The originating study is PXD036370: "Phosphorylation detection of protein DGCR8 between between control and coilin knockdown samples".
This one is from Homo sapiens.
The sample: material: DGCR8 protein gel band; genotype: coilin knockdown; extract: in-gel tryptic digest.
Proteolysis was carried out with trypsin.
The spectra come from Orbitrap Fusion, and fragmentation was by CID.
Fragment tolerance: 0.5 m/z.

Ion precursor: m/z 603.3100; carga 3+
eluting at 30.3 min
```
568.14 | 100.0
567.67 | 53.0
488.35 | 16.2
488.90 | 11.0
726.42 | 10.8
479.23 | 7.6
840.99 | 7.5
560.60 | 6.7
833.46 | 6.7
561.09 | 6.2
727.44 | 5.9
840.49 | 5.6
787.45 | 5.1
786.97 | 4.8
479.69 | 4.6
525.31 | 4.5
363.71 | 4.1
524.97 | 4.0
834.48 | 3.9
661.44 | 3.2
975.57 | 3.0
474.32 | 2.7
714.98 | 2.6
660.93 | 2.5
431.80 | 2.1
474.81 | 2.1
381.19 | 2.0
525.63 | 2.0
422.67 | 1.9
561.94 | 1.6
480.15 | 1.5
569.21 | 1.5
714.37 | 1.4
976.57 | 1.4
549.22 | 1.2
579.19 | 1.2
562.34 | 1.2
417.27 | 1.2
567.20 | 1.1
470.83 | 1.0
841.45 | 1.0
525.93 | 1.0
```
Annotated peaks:
- 833.46: y6
- 840.49: y14++
- 381.19: b3
- 431.80: b8++
- 975.57: b9
- 488.35: b9++
- 834.48: y6 13C
- 976.57: b9 13C
Interpretation: KHDPPLSSIPC[Carbamidomethyl]LH[Oxidation]YK, probability 30%; KHDPPLSSIP[Oxidation]C[Carbamidomethyl]LHYK, probability 5%
Observed mass: 1806.908 Da